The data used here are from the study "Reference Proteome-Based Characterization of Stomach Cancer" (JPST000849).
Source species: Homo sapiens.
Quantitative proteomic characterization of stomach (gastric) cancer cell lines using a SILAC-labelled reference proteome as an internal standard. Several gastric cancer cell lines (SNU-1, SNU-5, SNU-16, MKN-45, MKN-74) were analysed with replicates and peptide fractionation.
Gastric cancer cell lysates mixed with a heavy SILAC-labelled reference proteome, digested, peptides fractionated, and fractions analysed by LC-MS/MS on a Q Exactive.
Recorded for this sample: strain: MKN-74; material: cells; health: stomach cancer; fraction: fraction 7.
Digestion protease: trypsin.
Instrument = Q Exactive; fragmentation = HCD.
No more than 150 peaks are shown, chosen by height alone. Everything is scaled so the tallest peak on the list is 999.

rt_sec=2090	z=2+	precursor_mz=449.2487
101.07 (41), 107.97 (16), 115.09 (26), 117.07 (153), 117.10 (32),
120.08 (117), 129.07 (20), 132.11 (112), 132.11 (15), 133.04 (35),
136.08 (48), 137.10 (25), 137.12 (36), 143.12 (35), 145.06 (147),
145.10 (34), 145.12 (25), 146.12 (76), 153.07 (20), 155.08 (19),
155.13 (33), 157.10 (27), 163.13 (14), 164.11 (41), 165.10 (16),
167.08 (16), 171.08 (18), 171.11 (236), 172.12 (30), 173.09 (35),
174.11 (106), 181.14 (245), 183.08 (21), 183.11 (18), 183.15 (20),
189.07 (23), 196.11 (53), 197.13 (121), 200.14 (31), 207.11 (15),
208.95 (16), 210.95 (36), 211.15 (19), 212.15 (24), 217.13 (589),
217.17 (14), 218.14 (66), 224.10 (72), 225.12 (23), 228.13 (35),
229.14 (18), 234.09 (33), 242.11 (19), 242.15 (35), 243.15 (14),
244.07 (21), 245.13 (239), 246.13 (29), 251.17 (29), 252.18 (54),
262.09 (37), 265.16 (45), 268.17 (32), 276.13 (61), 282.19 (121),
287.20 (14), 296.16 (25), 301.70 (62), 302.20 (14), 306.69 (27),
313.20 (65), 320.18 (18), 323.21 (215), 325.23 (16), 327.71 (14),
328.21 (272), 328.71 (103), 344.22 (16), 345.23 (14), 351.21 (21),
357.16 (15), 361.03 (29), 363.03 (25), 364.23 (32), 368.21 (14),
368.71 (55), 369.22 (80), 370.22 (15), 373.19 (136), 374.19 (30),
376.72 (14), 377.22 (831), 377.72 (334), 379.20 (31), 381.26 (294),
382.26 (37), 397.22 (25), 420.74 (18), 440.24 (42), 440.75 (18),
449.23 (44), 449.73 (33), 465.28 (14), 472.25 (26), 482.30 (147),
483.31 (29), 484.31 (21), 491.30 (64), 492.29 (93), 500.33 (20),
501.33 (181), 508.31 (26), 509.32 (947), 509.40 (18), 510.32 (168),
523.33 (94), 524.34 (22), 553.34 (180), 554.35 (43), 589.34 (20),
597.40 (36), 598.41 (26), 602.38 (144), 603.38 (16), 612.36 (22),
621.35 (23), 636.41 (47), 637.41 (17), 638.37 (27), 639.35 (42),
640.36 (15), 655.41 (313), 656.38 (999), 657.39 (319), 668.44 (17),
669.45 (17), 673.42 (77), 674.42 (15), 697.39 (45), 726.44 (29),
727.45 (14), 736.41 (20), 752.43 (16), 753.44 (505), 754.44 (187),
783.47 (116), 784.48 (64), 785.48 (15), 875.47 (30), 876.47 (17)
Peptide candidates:
#1 GSPFQVTR[Label:13C(6)] (secure)
Elemental formula: C33[13C]6H62N12O12; Calculated monoisotopic mass: 896.4811 Da; Mass error: +1.9 ppm; Intensity explained: 60%; Cleavages seen: 7 of 7; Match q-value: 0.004; Protein match: Dipeptidyl peptidase 3 (DPP3, Q9NY33); Residues: 241-248; Protein's organism: Homo sapiens; Precursor neutral mass: 896.483 Da
Fragment annotation: 181.14: y1 | 282.19: y2 | 381.26: y3 | 509.32: y4 | 656.38: y5 | 753.44: y6 | 377.22: y6^2 | 420.74: y7^2 | 145.06: b2 | 242.11: b3 | 163.13: y1-H2O | 164.11: y1-NH3 | 265.16: y2-NH3 | 364.23: y3-NH3 | 491.30: y4-H2O | 492.29: y4-NH3 | 638.37: y5-H2O | 639.35: y5-NH3 | 320.18: y5-NH3^2 | 736.41: y6-NH3 | 368.21: y6-H2O^2 | 368.71: y6-NH3^2 | 224.10: b3-H2O | 117.07: a2 | 440.24: p-H2O^2 | 200.14: QV-CO internal | 217.13: PF-CO internal | 228.13: QV internal | 245.13: PF internal | 276.13: FQ internal | 373.19: PFQ internal | 472.25: PFQV internal | 101.07: imm. Q | 120.08: imm. F | 218.14: PF-CO internal+i | 246.13: PF internal+i | 374.19: PFQ internal+i | 377.72: y6^2+i | 382.26: y3+i | 510.32: y4+i | 640.36: y5-NH3+i | 657.39: y5+i | 754.44: y6+i